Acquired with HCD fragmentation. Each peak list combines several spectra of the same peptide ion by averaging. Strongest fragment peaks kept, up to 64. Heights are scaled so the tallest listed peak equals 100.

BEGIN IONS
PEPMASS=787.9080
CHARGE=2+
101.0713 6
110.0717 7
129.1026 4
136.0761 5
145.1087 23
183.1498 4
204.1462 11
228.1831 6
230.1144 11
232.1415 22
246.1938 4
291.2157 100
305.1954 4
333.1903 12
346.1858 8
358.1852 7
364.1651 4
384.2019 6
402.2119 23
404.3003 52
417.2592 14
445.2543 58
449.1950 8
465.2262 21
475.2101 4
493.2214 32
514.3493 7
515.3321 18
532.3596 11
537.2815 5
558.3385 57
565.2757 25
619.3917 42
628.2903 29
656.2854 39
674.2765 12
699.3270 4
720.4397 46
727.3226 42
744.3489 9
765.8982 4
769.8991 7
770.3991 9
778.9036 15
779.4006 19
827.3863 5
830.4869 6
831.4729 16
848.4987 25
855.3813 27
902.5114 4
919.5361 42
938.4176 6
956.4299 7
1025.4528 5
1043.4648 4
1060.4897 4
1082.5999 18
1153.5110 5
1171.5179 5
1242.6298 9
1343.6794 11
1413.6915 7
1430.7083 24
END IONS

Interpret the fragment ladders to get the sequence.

The precursor, m/z 787.9080 with charge state 2+, has neutral mass 1573.801 Da.

For the y series, read from the C-terminus and start from water plus a proton (19.018):
y1 291.2157: +272.1979 = K(+144.10)
y2 404.3003: +113.0846 = L/I
y3 532.3596: +128.0593 = Q
y4 619.3917: +87.0321 = S
y5 720.4397: +101.0480 = T
y6 848.4987: +128.0590 = Q
y7 919.5361: +71.0374 = A
y8 1082.5999: +163.0638 = Y
y ion 1242.6298: +160.0299 = a gap (could be C + G, in either order)
y ion 1343.6794: +101.0496 = T
Gap from the last y ion to MH+: 231.13 = S with the terminal +144.10

In the b series, reading runs from the N-terminus and begins at a proton (1.007):
b1 232.1415: +231.1342 = S with the terminal +144.10
b2 333.1903: +101.0488 = T
b ion 493.2214: +160.0311 = a gap (could be C + G, in either order)
b ion 656.2854: +163.0640 = Y
b ion 727.3226: +71.0372 = A
b ion 855.3813: +128.0587 = Q
b ion 956.4299: +101.0486 = T
b ion 1043.4648: +87.0349 = S
b ion 1171.5179: +128.0531 = Q
(MH+ - H2O) less the final b ion: 385.28 = a gap (could be K(+144.10) + L/I, in either order)

Result: (itraq4)-ST[gap 160.0311]YAQTSQLK(itraq4), incomplete where a mass is shown. L stands for leucine or isoleucine, which have the same mass.

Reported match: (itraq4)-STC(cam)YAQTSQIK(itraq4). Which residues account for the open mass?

- C(cam): calculated 160.031, observed 160.0311
Whole peptide: calculated 1573.801 Da, measured 1573.801.

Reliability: very high, 99%
Explained peaks:
101.0713 → imm Q
136.0761 → imm Y
145.1087 → tag ion
204.1462 → a1
230.1144 → internal QT
232.1415 → b1
291.2157 → y1
305.1954 → a2
333.1903 → b2
404.3003 → y2
465.2262 → a3
475.2101 → b3-H2O
493.2214 → b3
514.3493 → y3-H2O
515.3321 → y3-NH3
532.3596 → y3
619.3917 → y4
628.2903 → a4
656.2854 → b4
699.3270 → a5
720.4397 → y5
727.3226 → b5
778.9036 → prec-H2O++
779.4006 → prec-NH3++
827.3863 → a6
830.4869 → y6-H2O
831.4729 → y6-NH3
848.4987 → y6
855.3813 → b6
902.5114 → y7-NH3
919.5361 → y7
938.4176 → b7-H2O
956.4299 → b7
1025.4528 → b8-H2O
1043.4648 → b8
1082.5999 → y8
1153.5110 → b9-H2O
1171.5179 → b9
1242.6298 → y9
1343.6794 → y10